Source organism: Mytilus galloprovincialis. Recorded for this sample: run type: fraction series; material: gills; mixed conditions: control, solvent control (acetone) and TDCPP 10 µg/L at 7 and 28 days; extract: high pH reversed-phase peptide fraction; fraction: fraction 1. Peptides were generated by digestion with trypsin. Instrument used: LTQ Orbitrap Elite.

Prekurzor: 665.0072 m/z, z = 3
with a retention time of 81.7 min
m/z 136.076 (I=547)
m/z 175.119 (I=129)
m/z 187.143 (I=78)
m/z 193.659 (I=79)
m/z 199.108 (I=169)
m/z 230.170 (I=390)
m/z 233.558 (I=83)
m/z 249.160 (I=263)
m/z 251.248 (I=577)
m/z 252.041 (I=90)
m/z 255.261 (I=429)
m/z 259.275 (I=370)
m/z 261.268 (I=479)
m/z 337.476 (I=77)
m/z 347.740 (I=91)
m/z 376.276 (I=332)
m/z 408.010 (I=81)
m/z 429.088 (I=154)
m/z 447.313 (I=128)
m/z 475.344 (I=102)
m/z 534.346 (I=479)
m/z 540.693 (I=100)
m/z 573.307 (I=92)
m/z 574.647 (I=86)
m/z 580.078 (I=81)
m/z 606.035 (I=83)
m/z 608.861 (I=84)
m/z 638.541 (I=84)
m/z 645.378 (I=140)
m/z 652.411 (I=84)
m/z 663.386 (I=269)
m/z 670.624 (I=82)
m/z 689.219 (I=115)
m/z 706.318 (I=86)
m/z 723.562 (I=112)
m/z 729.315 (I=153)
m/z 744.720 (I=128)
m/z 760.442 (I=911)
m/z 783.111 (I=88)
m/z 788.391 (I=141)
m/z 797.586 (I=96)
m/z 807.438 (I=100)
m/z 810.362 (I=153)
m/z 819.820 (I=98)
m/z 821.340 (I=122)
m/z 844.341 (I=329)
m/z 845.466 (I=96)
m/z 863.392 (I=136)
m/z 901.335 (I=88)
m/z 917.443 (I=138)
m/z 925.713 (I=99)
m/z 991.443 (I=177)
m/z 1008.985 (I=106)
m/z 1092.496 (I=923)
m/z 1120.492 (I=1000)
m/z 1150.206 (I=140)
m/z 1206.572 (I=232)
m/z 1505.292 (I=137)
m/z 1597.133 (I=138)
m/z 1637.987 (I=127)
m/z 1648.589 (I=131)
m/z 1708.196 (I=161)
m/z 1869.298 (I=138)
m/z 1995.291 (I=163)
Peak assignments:
b9: 1120.492
a9: 1092.496
y5: 760.442
Y immonium: 136.076
y3: 534.346
whole tag: 230.170
y1: 376.276
y4: 663.386
a2: 249.160
b8: 991.443
y4-H2O: 645.378
b7: 863.392
y2: 447.313
Interpretation: YLDGREEQEIPESAK(tmt)
Confidence: near certain, 99%
Formula: C83[13C]4H138N21[15N]O31; Calculated monoisotopic mass: 1992.0003 Da; Mass error: -0.3 ppm; Matched intensity: 44%; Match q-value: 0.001; Measured neutral mass: 1992.000 Da; Order not shown by the fragments: Y1-E7